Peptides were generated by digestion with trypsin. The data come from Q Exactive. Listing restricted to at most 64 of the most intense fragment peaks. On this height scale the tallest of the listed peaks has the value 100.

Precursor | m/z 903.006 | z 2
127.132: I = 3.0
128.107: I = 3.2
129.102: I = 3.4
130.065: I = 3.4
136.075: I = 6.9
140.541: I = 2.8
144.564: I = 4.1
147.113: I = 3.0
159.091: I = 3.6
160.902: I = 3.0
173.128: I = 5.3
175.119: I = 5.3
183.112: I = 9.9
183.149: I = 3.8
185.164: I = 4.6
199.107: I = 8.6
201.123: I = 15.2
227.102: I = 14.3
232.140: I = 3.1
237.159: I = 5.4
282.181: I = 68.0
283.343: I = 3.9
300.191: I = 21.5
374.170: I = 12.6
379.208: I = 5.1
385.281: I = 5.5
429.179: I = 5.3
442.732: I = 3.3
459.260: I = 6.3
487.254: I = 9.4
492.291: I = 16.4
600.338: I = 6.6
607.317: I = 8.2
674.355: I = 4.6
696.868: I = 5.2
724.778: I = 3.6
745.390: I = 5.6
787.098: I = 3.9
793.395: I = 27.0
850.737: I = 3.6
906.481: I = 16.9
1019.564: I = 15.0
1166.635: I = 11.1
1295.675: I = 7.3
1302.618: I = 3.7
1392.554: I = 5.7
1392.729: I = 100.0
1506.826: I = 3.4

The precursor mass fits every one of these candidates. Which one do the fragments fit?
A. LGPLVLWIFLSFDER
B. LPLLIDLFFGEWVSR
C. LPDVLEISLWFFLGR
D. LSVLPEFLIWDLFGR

Answer: D (LSVLPEFLIWDLFGR).

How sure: confident, 99%
Peak annotations: 1392.729 y11, 282.181 b3-H2O, 793.395 y6, 300.191 b3, 906.481 y7, 492.291 y4, 201.123 b2, 1019.564 y8, 227.102 internal-PE, 374.170 internal-PEF, 1166.635 y9, 183.112 b2-H2O, 487.254 internal-LPEF, 199.107 internal-PE-CO, 607.317 y5, 1295.675 y10, 600.338 internal-PEFLI, 175.119 y1, 173.128 a2, 696.868 y11^2, 379.208 y3, 159.091 imm W, 232.140 y2